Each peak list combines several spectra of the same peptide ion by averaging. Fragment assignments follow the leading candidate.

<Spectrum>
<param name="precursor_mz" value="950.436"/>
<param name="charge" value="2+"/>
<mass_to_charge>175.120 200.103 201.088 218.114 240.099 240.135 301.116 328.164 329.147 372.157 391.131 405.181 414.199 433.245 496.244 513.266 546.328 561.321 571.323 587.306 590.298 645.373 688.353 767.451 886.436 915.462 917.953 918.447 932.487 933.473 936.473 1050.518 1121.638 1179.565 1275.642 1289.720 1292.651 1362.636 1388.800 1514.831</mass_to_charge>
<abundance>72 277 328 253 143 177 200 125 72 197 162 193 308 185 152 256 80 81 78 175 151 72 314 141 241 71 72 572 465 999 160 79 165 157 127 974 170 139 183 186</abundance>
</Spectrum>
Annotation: 218.114 (y2), 587.306 (b5), 688.353 (b6), 936.473 (b8), 1050.518 (b9), 1179.565 (b10), 1292.651 (b11), 200.103 (y2-H2O), 201.088 (y2-NH3), 328.164 (y3-H2O), 329.147 (y3-NH3), 918.447 (b8-H2O), 1275.642 (b11-NH3), 372.157 (internal N(deam)QQ), 391.131 (internal M(ox)N(deam)Q)
What it could be:
1) VTEKETTFNELM(ox)N(deam)QQA (0.90)
PTMs: oxidation on M12 and deamidation on N13; Molecular formula: C79H126N20O32S; Explained intensity: 35%; Bond coverage: 7 of 15; From protein: Trigger factor (tig, P0A850); Species: Escherichia coli

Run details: The material is from Escherichia coli. MS2 fragmentation method: HCD.